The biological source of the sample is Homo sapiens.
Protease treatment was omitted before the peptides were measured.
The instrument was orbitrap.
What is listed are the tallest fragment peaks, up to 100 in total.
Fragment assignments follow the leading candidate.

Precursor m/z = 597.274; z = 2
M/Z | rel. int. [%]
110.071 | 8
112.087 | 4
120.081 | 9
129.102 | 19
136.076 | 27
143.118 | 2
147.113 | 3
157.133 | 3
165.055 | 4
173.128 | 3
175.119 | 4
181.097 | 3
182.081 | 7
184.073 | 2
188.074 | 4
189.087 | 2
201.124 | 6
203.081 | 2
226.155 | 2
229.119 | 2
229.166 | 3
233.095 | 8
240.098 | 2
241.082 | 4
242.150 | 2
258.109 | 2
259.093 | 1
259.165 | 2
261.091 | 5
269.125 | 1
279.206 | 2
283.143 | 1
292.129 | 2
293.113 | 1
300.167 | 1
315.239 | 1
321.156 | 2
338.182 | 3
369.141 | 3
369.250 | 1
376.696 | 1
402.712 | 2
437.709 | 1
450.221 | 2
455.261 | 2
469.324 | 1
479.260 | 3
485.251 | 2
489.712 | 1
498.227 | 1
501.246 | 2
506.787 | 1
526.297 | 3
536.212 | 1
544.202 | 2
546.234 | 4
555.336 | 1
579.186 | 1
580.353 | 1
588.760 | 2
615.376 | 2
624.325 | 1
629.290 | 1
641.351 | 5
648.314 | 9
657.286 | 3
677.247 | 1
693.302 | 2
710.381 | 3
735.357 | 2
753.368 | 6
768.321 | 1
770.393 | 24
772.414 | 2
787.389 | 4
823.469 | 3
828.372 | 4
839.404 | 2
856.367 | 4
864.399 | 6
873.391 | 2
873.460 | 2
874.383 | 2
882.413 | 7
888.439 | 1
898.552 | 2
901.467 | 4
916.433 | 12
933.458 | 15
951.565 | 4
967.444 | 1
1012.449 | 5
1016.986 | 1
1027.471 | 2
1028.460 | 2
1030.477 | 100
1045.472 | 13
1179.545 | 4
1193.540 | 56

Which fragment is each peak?
y1 +Y = 182.081, y2 +R = 338.182, y3 +Y = 501.246, y4 +F = 648.314, y5^2 +R = 402.712, y6 +E = 933.458, b2 +ME = 261.091, b4 +ER = 546.234, b5 +F = 693.302, b6 +Y = 856.367, y2-NH3 = 321.156, y5-NH3 = 787.389, y6-NH3 = 916.433, y7-NH3 = 1045.472, b7-NH3^2 = 498.227, a2 = 233.095, a6 = 828.372, parent-NH3^2 = 588.760, parent = 1193.540, imm R-NH3 = 112.087, imm F = 120.081, imm Y = 136.076

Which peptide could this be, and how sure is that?
MEERFYRY (99%)

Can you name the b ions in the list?
b2, b4, b5 and b6.

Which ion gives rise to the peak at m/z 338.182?
The peak at m/z 338.182 belongs to y2, i.e. the last 2 residues (RY), charge 1+.

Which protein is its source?
Chromodomain-helicase-DNA-binding protein 5 (CHD5, Q8TDI0), residues 578 to 585; it is shared, with other genes numbering 1.

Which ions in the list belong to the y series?
y1, y2, y3, y4, y5 and y6.